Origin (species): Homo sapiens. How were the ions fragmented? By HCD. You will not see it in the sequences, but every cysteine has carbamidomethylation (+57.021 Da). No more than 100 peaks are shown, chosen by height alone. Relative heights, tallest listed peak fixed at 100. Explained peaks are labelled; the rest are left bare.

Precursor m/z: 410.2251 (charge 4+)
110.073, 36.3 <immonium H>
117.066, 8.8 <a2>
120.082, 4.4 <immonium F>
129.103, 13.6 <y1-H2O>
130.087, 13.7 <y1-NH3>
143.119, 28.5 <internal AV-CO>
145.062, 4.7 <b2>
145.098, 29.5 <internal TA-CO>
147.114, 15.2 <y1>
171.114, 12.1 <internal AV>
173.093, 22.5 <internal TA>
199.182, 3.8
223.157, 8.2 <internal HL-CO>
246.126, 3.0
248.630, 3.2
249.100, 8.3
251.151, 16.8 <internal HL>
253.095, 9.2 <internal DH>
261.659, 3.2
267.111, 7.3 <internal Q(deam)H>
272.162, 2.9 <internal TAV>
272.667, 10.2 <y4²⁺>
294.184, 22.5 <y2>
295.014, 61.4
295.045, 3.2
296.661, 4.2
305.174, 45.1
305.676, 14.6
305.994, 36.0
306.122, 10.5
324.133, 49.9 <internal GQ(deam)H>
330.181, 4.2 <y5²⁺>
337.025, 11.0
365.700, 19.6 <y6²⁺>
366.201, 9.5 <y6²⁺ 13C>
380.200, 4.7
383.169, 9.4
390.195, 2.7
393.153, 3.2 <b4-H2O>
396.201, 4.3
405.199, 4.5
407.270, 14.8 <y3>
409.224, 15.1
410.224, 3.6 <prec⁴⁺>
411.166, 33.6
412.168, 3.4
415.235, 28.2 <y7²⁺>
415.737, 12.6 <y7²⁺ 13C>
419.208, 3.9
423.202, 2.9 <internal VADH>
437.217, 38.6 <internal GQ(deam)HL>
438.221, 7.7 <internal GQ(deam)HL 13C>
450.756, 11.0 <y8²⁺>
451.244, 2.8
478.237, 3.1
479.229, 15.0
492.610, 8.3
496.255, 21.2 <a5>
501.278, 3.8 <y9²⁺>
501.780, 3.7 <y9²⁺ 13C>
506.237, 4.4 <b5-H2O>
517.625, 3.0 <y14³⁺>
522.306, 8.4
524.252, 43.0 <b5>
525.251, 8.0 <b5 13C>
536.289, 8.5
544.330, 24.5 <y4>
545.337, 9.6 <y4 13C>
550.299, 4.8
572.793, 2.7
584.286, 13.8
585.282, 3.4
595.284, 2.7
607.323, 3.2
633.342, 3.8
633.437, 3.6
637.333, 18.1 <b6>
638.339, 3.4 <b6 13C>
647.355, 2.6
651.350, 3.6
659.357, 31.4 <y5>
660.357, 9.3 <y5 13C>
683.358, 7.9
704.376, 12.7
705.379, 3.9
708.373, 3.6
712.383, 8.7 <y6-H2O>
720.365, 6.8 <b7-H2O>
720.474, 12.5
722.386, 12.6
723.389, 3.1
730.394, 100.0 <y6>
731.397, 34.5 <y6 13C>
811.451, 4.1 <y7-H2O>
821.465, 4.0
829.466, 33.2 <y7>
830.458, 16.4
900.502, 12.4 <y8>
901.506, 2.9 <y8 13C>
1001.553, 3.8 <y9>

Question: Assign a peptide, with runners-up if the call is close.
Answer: SGQ(deam)HLITAVADHLFK (firm, 99%)

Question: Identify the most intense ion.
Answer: m/z: 730.394 | Ion: y6 | Description: the last 6 residues (ADHLFK), charge 1+